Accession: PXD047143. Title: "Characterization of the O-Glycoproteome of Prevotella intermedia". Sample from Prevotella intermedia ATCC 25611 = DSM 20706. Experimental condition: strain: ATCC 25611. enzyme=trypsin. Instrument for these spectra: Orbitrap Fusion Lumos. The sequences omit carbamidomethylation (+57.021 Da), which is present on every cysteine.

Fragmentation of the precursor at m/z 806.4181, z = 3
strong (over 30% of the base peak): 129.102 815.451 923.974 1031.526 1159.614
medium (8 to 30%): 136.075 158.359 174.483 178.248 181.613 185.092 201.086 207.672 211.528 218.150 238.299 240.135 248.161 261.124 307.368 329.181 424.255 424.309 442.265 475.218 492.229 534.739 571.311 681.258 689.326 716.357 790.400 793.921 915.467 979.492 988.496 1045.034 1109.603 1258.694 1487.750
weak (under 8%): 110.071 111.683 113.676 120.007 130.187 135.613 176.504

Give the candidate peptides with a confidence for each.
AEKIEPYVDNVKSEPLLDETK, confident

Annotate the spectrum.
129.102 (y1-H2O), 136.075 (imm. Y), 201.086 (b2), 248.161 (y2), 261.124 (PY internal), 329.181 (b3), 424.255 (b4-H2O), 442.265 (b4), 475.218 (PYVD internal), 492.229 (y4), 571.311 (b5), 793.921 (y14(2+)), 815.451 (y7), 915.467 (y16-NH3(2+)), 923.974 (y16(2+)), 979.492 (y17-H2O(2+)), 988.496 (y17(2+)), 1031.526 (y9), 1045.034 (y18(2+)), 1159.614 (y10), 1258.694 (y11), 1487.750 (y13)

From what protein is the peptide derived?
Probable zinc protease pqqL (PI172_0425, A0AAD1BGP7), residues 492 to 512; the same sequence is also encoded elsewhere (other genes: 7).